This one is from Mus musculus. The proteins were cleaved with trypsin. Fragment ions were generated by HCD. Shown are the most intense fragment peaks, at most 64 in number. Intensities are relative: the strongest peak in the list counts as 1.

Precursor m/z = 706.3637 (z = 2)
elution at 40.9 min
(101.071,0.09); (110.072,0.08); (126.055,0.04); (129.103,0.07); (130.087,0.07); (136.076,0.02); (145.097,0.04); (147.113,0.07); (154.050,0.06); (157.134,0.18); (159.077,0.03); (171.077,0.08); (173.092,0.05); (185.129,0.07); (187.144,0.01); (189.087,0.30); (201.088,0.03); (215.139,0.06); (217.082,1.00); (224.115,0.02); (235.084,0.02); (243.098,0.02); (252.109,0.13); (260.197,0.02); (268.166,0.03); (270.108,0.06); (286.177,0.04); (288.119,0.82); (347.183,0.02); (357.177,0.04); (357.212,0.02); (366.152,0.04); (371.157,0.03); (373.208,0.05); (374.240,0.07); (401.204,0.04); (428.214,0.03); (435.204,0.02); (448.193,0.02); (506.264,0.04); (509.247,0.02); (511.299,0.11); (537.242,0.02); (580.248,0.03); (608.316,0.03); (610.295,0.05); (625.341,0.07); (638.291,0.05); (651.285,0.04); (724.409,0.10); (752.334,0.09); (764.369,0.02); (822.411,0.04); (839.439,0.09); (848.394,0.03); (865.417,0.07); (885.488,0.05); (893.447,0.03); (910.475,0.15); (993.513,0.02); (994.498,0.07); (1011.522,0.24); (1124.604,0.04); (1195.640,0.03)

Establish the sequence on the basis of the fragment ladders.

The uncharged mass of the precursor at m/z 706.3637 (2+) is 1410.713 Da.

From a start of water plus a proton (19.018), the y ions read from the C-terminal end:
y1 147.113: +128.095 = K
y2 260.197: +113.084 = L/I
y3 374.240: +114.043 = N
y4 511.299: +137.059 = H
y5 625.341: +114.042 = N
y6 724.409: +99.068 = V
y7 839.439: +115.030 = D
y8 910.475: +71.036 = A
y9 1011.522: +101.047 = T
y10 1124.604: +113.082 = L/I
y11 1195.640: +71.036 = A
Delta (MH+ - last y): 216.08 = a gap that could be D + T, or E + S

Beginning at a proton (1.007), read the b ions from the N-terminus:
b2 217.082: +216.075 = a gap that could be D + T, or E + S
b3 288.119: +71.037 = A
b4 401.204: +113.085 = L/I

These steps get as far as <216.075>ALTADVNHNLK, leaving the gaps open. Any L could be I.

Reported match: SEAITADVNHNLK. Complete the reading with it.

216.075 = SE (calculated 216.075)
Its calculated mass is 1410.710 Da, and the precursor gives 1410.713.

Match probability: 99%
Annotated peaks: [(110.072, "imm(H)"), (129.103, "y1-H2O"), (130.087, "y1-NH3"), (145.097, "int(TA-CO)"), (147.113, "y1"), (157.134, "int(AI-CO)"), (173.092, "int(TA)"), (185.129, "int(AI)"), (187.144, "int(IT-CO)"), (189.087, "a2"), (201.088, "int(EA)"), (215.139, "int(IT)"), (217.082, "b2"), (224.115, "int(NH-CO)"), (252.109, "int(NH)"), (260.197, "y2"), (268.166, "int(AIT-H2O)"), (270.108, "b3-H2O"), (286.177, "int(AIT)"), (288.119, "b3"), (357.212, "y3-NH3"), (366.152, "int(NHN)"), (373.208, "a4"), (374.240, "y3"), (401.204, "b4"), (506.264, "y9^2"), (511.299, "y4"), (608.316, "y5-NH3"), (625.341, "y5"), (724.409, "y6"), (822.411, "y7-NH3"), (839.439, "y7"), (893.447, "y8-NH3"), (910.475, "y8"), (993.513, "y9-H2O"), (994.498, "y9-NH3"), (1011.522, "y9"), (1124.604, "y10"), (1195.640, "y11")]